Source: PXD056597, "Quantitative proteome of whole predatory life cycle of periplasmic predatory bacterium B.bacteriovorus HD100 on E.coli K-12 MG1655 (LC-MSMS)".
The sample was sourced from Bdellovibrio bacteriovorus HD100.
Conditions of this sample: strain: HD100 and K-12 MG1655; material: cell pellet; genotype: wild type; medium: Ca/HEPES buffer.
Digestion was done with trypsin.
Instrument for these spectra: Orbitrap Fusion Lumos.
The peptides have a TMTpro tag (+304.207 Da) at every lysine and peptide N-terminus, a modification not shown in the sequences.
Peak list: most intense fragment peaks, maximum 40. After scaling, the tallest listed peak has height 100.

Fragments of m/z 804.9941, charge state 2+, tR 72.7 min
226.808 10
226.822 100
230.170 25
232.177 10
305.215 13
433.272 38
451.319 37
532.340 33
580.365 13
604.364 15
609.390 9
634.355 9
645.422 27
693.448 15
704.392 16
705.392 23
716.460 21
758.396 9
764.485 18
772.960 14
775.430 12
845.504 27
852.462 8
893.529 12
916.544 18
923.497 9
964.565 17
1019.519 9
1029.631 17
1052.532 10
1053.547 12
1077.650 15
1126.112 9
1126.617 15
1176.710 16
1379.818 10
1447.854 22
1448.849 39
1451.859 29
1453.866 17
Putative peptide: QVLAEALEK (99%)
Mods: only the fixed ones
Calculated monoisotopic mass: 1607.9744 Da
Precursor mass error: -0.4 ppm
Explained intensity: 43%
Backbone bonds with an ion: 8 of 8
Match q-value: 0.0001
From protein: Maltose/maltodextrin transport permease homologue (malF, Q6MNM0)
Protein's organism: Bdellovibrio bacteriovorus
Observed mass: 1607.974 Da
Ion assignments: {"intact tag": 305.215, "b1": 433.272, "y1": 451.319, "b2": 532.340, "y2": 580.365, "b3": 645.422, "y3": 693.448, "b4": 716.460, "y4": 764.485, "b5": 845.504, "y5": 893.529, "b6": 916.544, "y6": 964.565, "b7": 1029.631, "y7": 1077.650, "y8": 1176.710}